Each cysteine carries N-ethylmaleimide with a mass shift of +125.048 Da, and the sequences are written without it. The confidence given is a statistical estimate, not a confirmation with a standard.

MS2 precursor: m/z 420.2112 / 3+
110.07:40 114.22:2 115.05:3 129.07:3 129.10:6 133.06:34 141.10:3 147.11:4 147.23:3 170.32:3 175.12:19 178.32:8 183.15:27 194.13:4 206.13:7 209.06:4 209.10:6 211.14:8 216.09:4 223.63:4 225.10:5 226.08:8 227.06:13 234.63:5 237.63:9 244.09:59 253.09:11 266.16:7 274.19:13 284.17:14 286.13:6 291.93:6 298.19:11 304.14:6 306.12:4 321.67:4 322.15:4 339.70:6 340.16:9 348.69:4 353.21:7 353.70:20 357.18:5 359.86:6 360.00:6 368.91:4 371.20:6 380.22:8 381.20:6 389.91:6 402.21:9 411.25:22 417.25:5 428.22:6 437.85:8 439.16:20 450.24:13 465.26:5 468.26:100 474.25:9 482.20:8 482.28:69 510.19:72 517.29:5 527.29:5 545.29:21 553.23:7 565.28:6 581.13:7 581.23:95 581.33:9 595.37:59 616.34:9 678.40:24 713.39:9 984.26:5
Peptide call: HDADAAPIPSHK
Confidence: 99%
Modifications: none; Molecular formula: C54H83N17O18; Precursor error: +1.2 ppm; Matched intensity: 41%; Observed mass: 1257.612 Da; Order not fixed by the main ion series: H1-D2, A3-D4, P7-I8
Annotated peaks: 110.07: Imm-H, 129.10: y1-H2O, 147.11: y1, 225.10: a2, 234.63: y4++, 253.09: b2, 266.16: y2-H2O, 284.17: y2, 306.12: b3-H2O, 339.70: y6++, 371.20: y3, 439.16: b4, 450.24: y4-H2O, 468.26: y4, 510.19: b5, 553.23: a6, 581.23: b6, 678.40: y6

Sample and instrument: Species listed for the study: Yarrowia lipolytica and Rhodotorula toruloides. Recorded for this sample: strain: IFO0880; material: cells; method: label-free data-dependent acquisition, Orbitrap Fusion Lumos. Enzymatic digestion was performed using trypsin. Note that fragmentation was by HCD.